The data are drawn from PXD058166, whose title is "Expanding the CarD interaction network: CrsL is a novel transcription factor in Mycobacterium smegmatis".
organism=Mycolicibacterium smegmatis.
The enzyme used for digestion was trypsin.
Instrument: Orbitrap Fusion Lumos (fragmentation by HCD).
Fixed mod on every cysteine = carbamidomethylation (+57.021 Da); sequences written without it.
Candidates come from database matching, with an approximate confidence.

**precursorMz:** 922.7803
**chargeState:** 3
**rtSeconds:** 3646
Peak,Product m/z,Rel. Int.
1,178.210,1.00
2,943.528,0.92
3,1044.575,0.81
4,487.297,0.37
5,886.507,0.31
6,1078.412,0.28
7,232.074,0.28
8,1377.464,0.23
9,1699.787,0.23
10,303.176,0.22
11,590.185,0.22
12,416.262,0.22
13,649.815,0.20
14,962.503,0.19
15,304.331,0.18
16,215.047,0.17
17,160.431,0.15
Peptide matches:
1. ACEDNPDYLIETSTLTGAQTVALGAR (very likely)
PTMs: only the fixed ones; Chemical formula: C116H188N32O44S; Precursor error: +0.5 ppm; Bond coverage: 9 of 25; Observed mass: 2765.319 Da
Annotated peaks:
303.176,y3
416.262,y4
487.297,y5
886.507,y9
943.528,y10
1044.575,y11
232.074,b2
590.185,b5
1078.412,b9